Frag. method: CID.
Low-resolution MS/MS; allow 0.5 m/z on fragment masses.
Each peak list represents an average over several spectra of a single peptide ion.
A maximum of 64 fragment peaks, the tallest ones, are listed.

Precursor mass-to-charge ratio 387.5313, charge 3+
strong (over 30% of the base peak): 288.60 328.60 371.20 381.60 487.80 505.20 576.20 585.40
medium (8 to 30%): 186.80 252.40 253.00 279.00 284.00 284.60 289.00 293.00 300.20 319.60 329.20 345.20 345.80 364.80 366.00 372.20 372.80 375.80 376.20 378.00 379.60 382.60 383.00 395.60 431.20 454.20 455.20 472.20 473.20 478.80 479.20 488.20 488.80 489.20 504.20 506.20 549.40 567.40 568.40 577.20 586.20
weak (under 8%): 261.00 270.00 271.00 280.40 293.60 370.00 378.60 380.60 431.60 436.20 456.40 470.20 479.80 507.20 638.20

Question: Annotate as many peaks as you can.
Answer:
y2: 261.00
y4: 505.20
y5: 576.20
y5²⁺: 288.60
y6²⁺: 345.20
y7²⁺: 395.60
y8²⁺: 431.20
y9²⁺: 487.80
b3: 300.20
b4: 371.20
b5: 472.20
b6: 585.40
b7²⁺: 328.60
prec-H2O³⁺: 381.60
b5 M+1: 473.20
y4 M+1: 506.20
y5 M+1: 577.20

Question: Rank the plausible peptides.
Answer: GEIATLADENK
Assignment confidence: 0.99